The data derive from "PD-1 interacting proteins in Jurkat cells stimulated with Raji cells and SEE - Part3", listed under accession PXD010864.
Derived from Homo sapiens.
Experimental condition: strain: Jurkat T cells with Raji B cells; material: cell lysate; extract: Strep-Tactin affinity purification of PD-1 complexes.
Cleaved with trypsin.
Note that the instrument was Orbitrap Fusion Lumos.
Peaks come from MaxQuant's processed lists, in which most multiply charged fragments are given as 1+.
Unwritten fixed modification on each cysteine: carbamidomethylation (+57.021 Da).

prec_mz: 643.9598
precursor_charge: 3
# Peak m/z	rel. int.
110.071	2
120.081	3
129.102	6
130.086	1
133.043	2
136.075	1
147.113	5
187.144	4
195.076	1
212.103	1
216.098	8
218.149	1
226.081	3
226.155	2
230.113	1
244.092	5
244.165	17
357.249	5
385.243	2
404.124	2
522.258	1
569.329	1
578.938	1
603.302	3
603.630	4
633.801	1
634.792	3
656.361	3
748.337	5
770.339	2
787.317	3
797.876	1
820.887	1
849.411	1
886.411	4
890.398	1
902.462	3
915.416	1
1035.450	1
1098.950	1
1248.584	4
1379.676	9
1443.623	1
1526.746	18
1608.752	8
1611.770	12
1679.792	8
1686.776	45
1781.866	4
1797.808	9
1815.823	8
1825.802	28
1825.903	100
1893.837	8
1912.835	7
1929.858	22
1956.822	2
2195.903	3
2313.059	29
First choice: NECFLS[Formyl]HKDDSPDLPK
How sure: 0.85
Monoisotopic mass: 1928.8574 Da | Intensity explained: 43% | Backbone bonds with an ion: 11 of 15 | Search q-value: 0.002 | From protein: Albumin (ALB, P02769) | Taxon: Bos taurus | Neutral mass: 1928.858 Da
Explained peaks: 110.071 is imm. H | 120.081 is imm. F | 129.102 is y1-18 | 130.086 is y1-17 | 133.043 is imm. C(cam) | 147.113 is y1 | 216.098 is a2 | 226.081 is b2-18 | 226.155 is y2-18 | 244.092 is b2 | 244.165 is y2 | 357.249 is y3 | 404.124 is b3 | 569.329 is y5 | 633.801 is y11^2 | 656.361 is y6 | 787.317 is b13^2 | 886.411 is y8 | 1248.584 is y11-18 | 1379.676 is y12 | 1526.746 is y13 | 1686.776 is y14 | 1797.808 is y15-18 | 1815.823 is y15 | 1929.858 is precursor